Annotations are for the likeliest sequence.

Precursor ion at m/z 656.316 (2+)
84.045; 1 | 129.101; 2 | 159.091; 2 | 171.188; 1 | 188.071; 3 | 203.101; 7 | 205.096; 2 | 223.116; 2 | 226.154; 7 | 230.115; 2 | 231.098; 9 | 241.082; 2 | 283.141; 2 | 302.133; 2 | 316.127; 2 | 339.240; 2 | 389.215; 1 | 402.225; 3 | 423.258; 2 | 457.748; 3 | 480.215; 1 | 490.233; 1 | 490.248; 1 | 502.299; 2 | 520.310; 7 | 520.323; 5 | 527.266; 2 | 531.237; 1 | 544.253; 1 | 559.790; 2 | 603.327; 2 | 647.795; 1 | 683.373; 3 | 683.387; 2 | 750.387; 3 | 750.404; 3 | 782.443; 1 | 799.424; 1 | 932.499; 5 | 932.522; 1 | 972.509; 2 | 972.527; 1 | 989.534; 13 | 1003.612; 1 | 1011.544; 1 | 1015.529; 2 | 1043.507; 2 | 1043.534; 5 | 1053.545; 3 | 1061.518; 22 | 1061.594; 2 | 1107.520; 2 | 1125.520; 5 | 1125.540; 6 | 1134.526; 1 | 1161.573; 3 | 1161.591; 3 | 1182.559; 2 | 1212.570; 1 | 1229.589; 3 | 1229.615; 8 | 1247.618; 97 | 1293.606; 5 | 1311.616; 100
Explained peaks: 1311.62 is prec+, 231.10 is a2+, 1053.55 is y7+, 750.39 is y5+, 316.13 is y2-H2O+, 603.33 is y4+, 527.27 is y7++, 1107.52 is b8+, 159.09 is Imm-W, 1182.56 is y8+, 241.08 is b2-H2O+, 205.10 is y1+, 84.05 is Imm-E-H2O, 647.80 is prec-NH3++, 490.25 is y3+
Best match: EEM[Oxidation]RFLREW
Probability correct: 0.90
Bond coverage: 6 of 8; Observed mass: 1310.617 Da; Residues whose order the peaks leave open: M3-R4, R7-E8

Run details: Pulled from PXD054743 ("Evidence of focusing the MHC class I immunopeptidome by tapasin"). The sample was sourced from Homo sapiens. Conditions of this sample: strain: LCL 721.220; material: B-lymphoblast cell line; genotype: HLA-B*44:02 with tapasin; extract: MHC class I immunoaffinity purified peptides, acid eluted; fraction: 6. Peptides analyzed as is, no protease digest. Instrument for these spectra: TripleTOF 5600.